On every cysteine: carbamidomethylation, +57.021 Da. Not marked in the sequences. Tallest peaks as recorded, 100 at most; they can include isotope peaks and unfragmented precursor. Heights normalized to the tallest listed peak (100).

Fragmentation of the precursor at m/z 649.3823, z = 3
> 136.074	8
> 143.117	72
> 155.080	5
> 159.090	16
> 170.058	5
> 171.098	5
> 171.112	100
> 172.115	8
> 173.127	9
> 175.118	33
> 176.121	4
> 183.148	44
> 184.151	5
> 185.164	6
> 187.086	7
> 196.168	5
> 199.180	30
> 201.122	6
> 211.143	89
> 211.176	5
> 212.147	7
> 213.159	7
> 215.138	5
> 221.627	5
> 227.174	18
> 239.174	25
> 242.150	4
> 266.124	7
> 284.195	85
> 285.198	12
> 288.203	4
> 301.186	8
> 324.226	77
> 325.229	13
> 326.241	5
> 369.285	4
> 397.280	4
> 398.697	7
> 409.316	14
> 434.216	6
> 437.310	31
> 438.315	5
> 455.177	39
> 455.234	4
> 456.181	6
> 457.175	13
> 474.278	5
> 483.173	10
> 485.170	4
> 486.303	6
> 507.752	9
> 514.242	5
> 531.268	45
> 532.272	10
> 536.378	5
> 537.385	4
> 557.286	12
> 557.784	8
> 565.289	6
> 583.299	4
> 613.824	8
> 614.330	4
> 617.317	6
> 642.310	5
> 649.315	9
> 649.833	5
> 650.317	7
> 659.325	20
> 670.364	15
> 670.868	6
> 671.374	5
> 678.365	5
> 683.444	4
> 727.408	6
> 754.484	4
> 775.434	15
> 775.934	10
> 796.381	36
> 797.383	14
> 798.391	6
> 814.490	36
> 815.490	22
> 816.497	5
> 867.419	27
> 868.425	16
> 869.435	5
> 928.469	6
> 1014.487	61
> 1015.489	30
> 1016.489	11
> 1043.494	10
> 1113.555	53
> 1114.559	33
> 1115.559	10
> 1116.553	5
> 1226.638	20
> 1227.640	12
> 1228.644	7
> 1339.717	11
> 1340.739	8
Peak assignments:
175.118 → y1 +R
434.216 → y3 +VC
531.268 → y4 +P
659.325 → y5 +Q
796.381 → y6 +H
398.697 → y6²⁺
867.419 → y7 +A
1014.487 → y8 +F
507.752 → y8²⁺
1113.555 → y9 +V
557.286 → y9²⁺
1226.638 → y10 +I
613.824 → y10²⁺
1339.717 → y11 +L
670.364 → y11²⁺
775.434 → y13²⁺ +PL
171.112 → b2 +AV
284.195 → b3 +L
397.280 → b4 +I
514.242 → y4-NH3
143.117 → a2
369.285 → a4
183.148 → internal IP-CO
185.164 → internal VL-CO
199.180 → internal LI-CO
211.143 → internal IP
213.159 → internal VL
227.174 → internal LI
266.124 → internal HQ
324.226 → internal LIP
326.241 → internal VLI
437.310 → internal LIPL
536.378 → internal PLLIV
683.444 → internal PLLIVF
172.115 → b2 M+1
176.121 → y1 M+1
184.151 → internal IP-CO M+1
212.147 → internal IP M+1
285.198 → b3 M+1
325.229 → internal LIP M+1
438.315 → internal LIPL M+1
532.272 → y4 M+1
557.784 → y9²⁺ M+1
614.330 → y10²⁺ M+1
670.868 → y11²⁺ M+1
671.374 → y11²⁺ M+2
775.934 → y13²⁺ M+1
797.383 → y6 M+1
798.391 → y6 M+2
868.425 → y7 M+1
869.435 → y7 M+2
1015.489 → y8 M+1
1016.489 → y8 M+2
1114.559 → y9 M+1
1115.559 → y9 M+2
1116.553 → y9 M+3
1227.640 → y10 M+1
1228.644 → y10 M+2
Possible identities:
1. AVLIPLLIVFAHQPVCR [high]
Precursor error: -4.3 ppm; Explained intensity: 77%; Backbone bonds with an ion: 13 of 16; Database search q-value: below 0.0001; Protein: Squalene--hopene cyclase (shc, A0A0K2G895); Residues: 228-244; Organism: Nitrospira moscoviensis; Neutral mass: 1945.125 Da; Order not shown by the fragments: A1-V2, P5-L6, V15-C16

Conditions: This one is from Nitrospira moscoviensis. Conditions of this sample: run type: fraction series; strain: M-1; genome: NZ_CP011801.1; material: cells; medium: NOB mineral salts medium with nitrite; setting: membrane bioreactor, steady state; extract: soluble protein fraction, high pH reversed-phase fractionated; fraction: high pH fraction 8. Proteins were cut into peptides with trypsin. The instrument used was Q Exactive.